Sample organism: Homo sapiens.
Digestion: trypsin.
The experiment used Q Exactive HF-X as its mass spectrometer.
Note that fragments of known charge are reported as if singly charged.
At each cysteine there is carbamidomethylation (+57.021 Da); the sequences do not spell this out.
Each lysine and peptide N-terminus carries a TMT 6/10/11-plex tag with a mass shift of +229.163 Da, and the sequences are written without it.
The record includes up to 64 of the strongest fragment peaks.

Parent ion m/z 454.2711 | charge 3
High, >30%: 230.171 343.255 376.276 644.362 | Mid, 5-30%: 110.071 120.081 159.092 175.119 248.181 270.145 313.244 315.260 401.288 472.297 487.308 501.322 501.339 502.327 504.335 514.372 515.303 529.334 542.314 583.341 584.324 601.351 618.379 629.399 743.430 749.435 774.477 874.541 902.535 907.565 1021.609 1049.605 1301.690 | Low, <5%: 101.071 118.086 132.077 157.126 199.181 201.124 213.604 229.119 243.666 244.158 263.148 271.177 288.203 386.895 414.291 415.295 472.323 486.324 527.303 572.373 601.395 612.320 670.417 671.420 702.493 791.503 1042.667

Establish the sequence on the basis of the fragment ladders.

From precursor m/z 454.2711 and charge 3+, the neutral mass comes to 1359.791 Da.

y ladder from the C-terminus, baseline water + proton = 19.018:
y1 376.276: +357.258 = K(+229.16)
y2 504.335: +128.059 = Q
y3 618.379: +114.044 = N
What is left from the last y ion to MH+: 742.42 = residues left unassigned

Starting from a proton (1.007), the b series reads from the N-terminus:
b1 343.255: +342.248 = L/I with the terminal +229.16
b2 529.334: +186.079 = W
b3 644.362: +115.028 = D
b4 743.430: +99.068 = V
Delta mass, final b ion to full peptide (MH+ minus water): 599.36 = residues left unassigned

The peptide that matches is IWDVNQK, with a calculated mass of 1359.792 Da. The masses do not tell L from I, so that choice is not read from the ladders.

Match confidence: 99%
Annotated peaks:
101.07: Q immonium
159.09: W immonium
230.17: cleaved tag
244.16: y2-NH3^2
315.26: a1
343.26: b1
376.28: y1
486.32: y2-H2O
487.31: y2-NH3
501.34: a2
504.34: y2
529.33: b2
601.35: y3-NH3
618.38: y3
644.36: b3
743.43: b4